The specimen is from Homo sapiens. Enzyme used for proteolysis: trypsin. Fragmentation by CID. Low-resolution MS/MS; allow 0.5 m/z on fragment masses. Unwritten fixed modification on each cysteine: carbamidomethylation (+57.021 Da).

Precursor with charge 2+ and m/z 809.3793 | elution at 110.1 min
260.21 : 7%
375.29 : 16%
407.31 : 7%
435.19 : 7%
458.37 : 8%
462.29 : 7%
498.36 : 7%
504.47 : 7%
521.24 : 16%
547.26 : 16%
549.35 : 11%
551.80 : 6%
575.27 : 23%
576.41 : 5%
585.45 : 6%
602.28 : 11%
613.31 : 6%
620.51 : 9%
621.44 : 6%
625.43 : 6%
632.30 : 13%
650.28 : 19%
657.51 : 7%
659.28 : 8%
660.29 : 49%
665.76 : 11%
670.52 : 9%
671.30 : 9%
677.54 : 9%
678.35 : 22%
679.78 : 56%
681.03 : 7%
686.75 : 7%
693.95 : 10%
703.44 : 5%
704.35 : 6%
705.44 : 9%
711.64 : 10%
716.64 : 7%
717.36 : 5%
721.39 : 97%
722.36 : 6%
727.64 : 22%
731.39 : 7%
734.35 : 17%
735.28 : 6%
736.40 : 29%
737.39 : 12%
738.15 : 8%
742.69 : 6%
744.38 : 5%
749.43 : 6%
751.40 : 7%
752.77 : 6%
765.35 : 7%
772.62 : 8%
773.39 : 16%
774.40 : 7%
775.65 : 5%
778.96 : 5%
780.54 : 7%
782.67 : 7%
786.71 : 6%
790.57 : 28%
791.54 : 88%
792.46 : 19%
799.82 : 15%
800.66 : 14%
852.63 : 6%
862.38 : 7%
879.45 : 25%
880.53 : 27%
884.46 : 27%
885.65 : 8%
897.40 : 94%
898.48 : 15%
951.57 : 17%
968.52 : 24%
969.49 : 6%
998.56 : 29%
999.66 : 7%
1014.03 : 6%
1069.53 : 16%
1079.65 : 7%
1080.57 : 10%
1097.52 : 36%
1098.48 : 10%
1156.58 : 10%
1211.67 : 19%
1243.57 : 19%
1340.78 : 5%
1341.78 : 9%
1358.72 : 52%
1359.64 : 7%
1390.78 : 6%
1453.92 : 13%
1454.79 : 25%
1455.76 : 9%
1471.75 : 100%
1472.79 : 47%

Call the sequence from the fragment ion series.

Precursor m/z 809.3793, charge 2+, neutral mass 1616.744 Da.

From a start of water plus a proton (19.018), the y ions read from the C-terminal end:
y2 260.21: +241.19 = maybe K/Q + L/I; order not shown
y3 407.31: +147.10 = F
y4 521.24: +113.93 = N
y5 650.28: +129.04 = E
y6 721.39: +71.11 = A
y7 884.46: +163.07 = Y
y8 998.56: +114.10 = N
y9 1069.53: +70.97 = A
y10 1156.58: +87.05 = S
y11 1243.57: +86.99 = S
Whole peptide (MH+) minus the last y ion: 374.18 = an unread stretch

From the N-terminus, the b series, with one proton (1.007) as its origin:
b(n) 375.29: +374.28 = an unread stretch
b(n) 462.29: +87.00 = S
b(n) 549.35: +87.06 = S
b(n) 734.35: +185.00 = maybe A + N, or G + K/Q; order not shown
b(n) 897.40: +163.05 = Y
b(n) 968.52: +71.12 = A
b(n) 1097.52: +129.00 = E
b(n) 1211.67: +114.15 = N
b(n) 1358.72: +147.05 = F
b(n) 1471.75: +113.03 = L/I
Spacing between the final b ion and MH+ minus water: 127.99 = K/Q

Combined: {374.28}SSANYAENFL(K/Q). These steps give only the mass of each gap. Any L could be I.

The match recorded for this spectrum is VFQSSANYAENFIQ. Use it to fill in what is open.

VFQ accounts for the 374.28 gap (calc. 374.195).
Total: 1616.747 Da calculated, 1616.744 Da from the precursor.

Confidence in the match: firm
Labelled peaks:
mz,ion
260.21,y2
375.29,b3
407.31,y3
462.29,b4
521.24,y4
549.35,b5
602.28,b6-H2O
632.30,y5-H2O
650.28,y5
703.44,y6-H2O
704.35,y6-NH3
717.36,b7-NH3
721.39,y6
722.36,y6 isotope
734.35,b7
735.28,b7 isotope
879.45,b8-H2O
884.46,y7
885.65,y7 isotope
897.40,b8
898.48,b8 isotope
968.52,b9
969.49,b9 isotope
998.56,y8
999.66,y8 isotope
1069.53,y9
1079.65,b10-H2O
1080.57,b10-NH3
1097.52,b10
1098.48,b10 isotope
1156.58,y10
1211.67,b11
1243.57,y11
1340.78,b12-H2O
1358.72,b12
1359.64,b12 isotope
1454.79,b13-NH3
1455.76,b13-NH3 isotope
1471.75,b13
1472.79,b13 isotope